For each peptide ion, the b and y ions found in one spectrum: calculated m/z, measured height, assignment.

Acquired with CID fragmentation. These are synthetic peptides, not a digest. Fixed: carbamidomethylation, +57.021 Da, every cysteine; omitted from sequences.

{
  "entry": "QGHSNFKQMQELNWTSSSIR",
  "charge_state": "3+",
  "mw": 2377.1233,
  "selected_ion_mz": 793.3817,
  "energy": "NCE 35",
  "mz_array": [275.153,288.203,323.146,336.148,375.235,400.196,410.178,462.267,464.225,475.738,524.221,529.745,549.299,593.775,650.347,658.296,660.831,671.290,714.838,726.351,771.860,799.385,836.426,854.428,864.899,915.423,927.443,927.962,950.469,984.983,1002.455,1058.484,1063.553,1102.513,1125.540,1186.542,1192.596,1315.585,1320.654,1428.669,1451.695,1579.753],
  "intensity_array": [17,43,25,5,67,14,20,171,18,11,31,61,449,71,999,135,54,94,151,163,254,37,664,91,117,52,2,126,858,61,31,49,308,49,14,16,222,14,36,17,21,10],
  "label": ["y5^2","y2","b3","b6^2","y3","b7^2","b4","y4","b8^2","y8^2","b5","b9^2","y5","b10^2","y6","b11^2","y11^2","b6","b12^2","y12^2","b13^2","b7","y7","y14^2","b14^2","b15^2","b8","y15^2","y8","y16^2","b17^2","b9","y9","b19^2","y19^2","b10","y10","b11","y11","b12","y12","y13"]
}

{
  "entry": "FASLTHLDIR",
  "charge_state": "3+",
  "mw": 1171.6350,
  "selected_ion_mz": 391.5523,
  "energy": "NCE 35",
  "mz_array": [144.605,175.119,202.119,219.113,258.661,288.203,306.145,327.190,329.171,377.714,385.713,403.230,419.229,434.256,443.227,477.772,499.769,513.291,516.314,520.277,653.373,657.336,754.421,867.505],
  "intensity_array": [1,3,1,148,4,197,11,13,9,45,28,11,1,97,54,999,1,244,21,1,5,1,5,1],
  "label": ["y2^2","y1","y3^2","b2","y4^2","y2","b3","y5^2","b6^2","y6^2","b7^2","y3","b4","y7^2","b8^2","y8^2","b9^2","y9^2","y4","b5","y5","b6","y6","y7"]
}

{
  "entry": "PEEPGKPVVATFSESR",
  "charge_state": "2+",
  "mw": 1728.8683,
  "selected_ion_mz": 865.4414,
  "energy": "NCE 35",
  "mz_array": [262.151,356.145,391.194,417.721,453.198,467.256,478.226,498.261,510.219,546.788,553.298,610.835,625.294,638.314,639.346,670.348,687.872,726.342,734.870,735.367,752.394,778.386,797.379,816.915,834.436,896.447,933.504,995.516,1004.541,1092.568,1105.589,1220.663,1252.657,1277.685,1339.689,1374.738,1468.732,1503.780,1555.764,1632.823],
  "intensity_array": [21,84,4,2,9,1,17,2,12,9,3,15,31,100,32,1,456,55,18,10,685,5,93,41,80,72,32,17,22,999,9,24,13,21,2,231,35,15,6,1],
  "label": ["y2","b3","y3","b8^2","b4","b9^2","y4","y9^2","b5","y10^2","b11^2","y11^2","y5","b6","y12^2","b13^2","y13^2","y6","b14^2","b7","y14^2","b15^2","y7","y15^2","b8","y8","b9","y9","b10","y10","b11","y11","b12","y12","b13","y13","b14","y14","b15","y15"]
}

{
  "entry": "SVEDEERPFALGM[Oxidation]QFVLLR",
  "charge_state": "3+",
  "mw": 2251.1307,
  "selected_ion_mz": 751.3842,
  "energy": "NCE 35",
  "mz_array": [288.203,316.150,324.216,388.245,401.287,423.185,431.177,461.763,471.712,490.273,500.355,545.246,546.815,560.220,580.765,582.334,637.307,647.424,655.868,665.817,704.394,739.335,775.482,782.445,803.364,845.364,846.966,876.898,911.488,922.518,942.416,969.001,979.539,982.975,1083.057,1089.485,1092.623,1160.522,1163.661,1273.606,1310.729,1330.627,1407.782,1477.663,1605.721,1752.790,1851.858],
  "intensity_array": [107,48,3,15,312,9,33,101,9,164,272,44,301,41,252,133,379,328,14,227,384,134,260,318,308,349,457,251,185,162,15,999,641,477,9,97,128,217,28,168,6,49,5,15,2,1,1],
  "label": ["y2","b3","y5^2","y6^2","y3","b7^2","b4","y7^2","b8^2","y8^2","y4","b9^2","y9^2","b5","b10^2","y10^2","b11^2","y5","y11^2","b12^2","y12^2","b13^2","y6","y13^2","b14^2","b7","y14^2","b15^2","y15^2","y7","b8","y16^2","y8","b17^2","y18^2","b9","y9","b10","y10","b11","y11","b12","y12","b13","b14","b15","b16"]
}

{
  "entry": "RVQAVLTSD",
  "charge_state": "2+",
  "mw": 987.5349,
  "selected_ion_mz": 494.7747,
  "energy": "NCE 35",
  "mz_array": [221.077,228.140,256.177,322.124,334.216,384.235,384.740,428.256,435.209,455.272,534.277,554.341,605.314,667.425,733.373,768.473,832.441,855.505],
  "intensity_array": [304,4,8,343,20,109,109,197,767,39,31,999,43,588,7,520,1,40],
  "label": ["y2","b4^2","b2","y3","b6^2","b3","b7^2","b8^2","y4","b4","y5","b5","y6","b6","y7","b7","y8","b8"]
}

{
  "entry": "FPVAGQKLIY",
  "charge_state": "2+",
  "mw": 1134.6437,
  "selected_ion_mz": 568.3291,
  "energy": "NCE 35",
  "mz_array": [182.081,245.128,295.165,344.197,361.216,364.708,408.249,415.234,421.250,446.269,472.255,477.792,494.795,536.344,600.314,664.403,721.424,728.409,792.461,841.493,891.530,954.577,988.583],
  "intensity_array": [173,155,169,179,1,13,47,169,300,34,32,999,449,75,112,37,332,168,438,461,273,554,31],
  "label": ["y1","b2","y2","b3","y6^2","b7^2","y3","b4","b8^2","y8^2","b5","b9^2","y9^2","y4","b6","y5","y6","b7","y7","b8","y8","b9","y9"]
}

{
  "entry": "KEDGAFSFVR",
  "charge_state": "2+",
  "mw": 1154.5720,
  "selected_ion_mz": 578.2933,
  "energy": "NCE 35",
  "mz_array": [175.119,251.119,258.145,274.187,328.182,368.169,373.172,392.211,421.256,430.193,449.725,491.237,501.230,508.288,514.246,648.299,655.356,726.393,735.331,783.415,882.399,898.442,981.468,1027.484],
  "intensity_array": [43,1,69,26,7,3,250,3,59,13,3,12,70,224,12,61,393,122,28,796,47,958,93,999],
  "label": ["y1","b5^2","b2","y2","y5^2","b7^2","b3","y7^2","y3","b4","y8^2","b9^2","b5","y4","y9^2","b6","y5","y6","b7","y7","b8","y8","b9","y9"]
}

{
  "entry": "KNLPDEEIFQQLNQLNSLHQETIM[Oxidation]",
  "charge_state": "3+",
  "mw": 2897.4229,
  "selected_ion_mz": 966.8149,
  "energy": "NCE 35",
  "mz_array": [279.137,349.179,356.229,380.185,387.676,444.218,453.282,470.243,487.734,509.228,543.777,568.309,607.806,637.286,665.327,671.836,697.352,722.348,728.378,774.345,778.891,785.399,826.394,842.920,849.428,887.429,905.970,906.949,939.478,974.461,980.483,1006.508,1037.025,1063.050,1086.547,1088.504,1101.547,1131.579,1166.068,1195.609,1201.588,1214.605,1223.581,1260.130,1272.108,1310.654,1328.650,1329.647,1342.664,1367.196,1385.671,1443.690,1455.748,1556.774,1569.791,1684.832,1697.849,1810.933],
  "intensity_array": [7,1,8,22,1,3,5,5,1,5,3,9,7,13,8,16,14,6,44,71,18,26,21,41,81,23,337,111,103,17,8,21,8,68,47,78,17,54,8,43,39,31,3,309,30,294,7,12,18,999,4,27,23,6,13,1,3,1],
  "label": ["y2","b6^2","b3","y3","y6^2","y7^2","b4","b8^2","y8^2","y4","b9^2","b5","b10^2","y5","y11^2","b11^2","b6","y12^2","b12^2","y6","y13^2","b13^2","b7","y14^2","b14^2","y7","b15^2","y15^2","b8","y8","y16^2","b17^2","y17^2","b18^2","b9","y9","y18^2","b19^2","y19^2","b20^2","y10","b10","y20^2","b21^2","y21^2","b22^2","y22^2","y11","b11","b23^2","y23^2","y12","b12","y13","b13","y14","b14","b15"]
}

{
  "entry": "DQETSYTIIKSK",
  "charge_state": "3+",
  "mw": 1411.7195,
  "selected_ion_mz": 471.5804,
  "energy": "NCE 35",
  "mz_array": [147.113,234.145,238.166,244.093,294.708,345.231,362.240,373.135,426.763,470.279,475.324,520.803,561.215,585.324,588.408,590.298,633.814,649.354,689.456,724.278,825.326,852.519,938.410,939.551,1040.599,1051.494],
  "intensity_array": [4,22,12,232,34,54,20,73,32,3,21,312,11,999,41,7,5,3,43,5,16,3,2,3,1,1],
  "label": ["y1","y2","y4^2","b2","y5^2","y6^2","y3","b3","y7^2","y8^2","y4","y9^2","b5","y10^2","y5","b10^2","b11^2","y11^2","y6","b6","b7","y7","b8","y8","y9","b9"]
}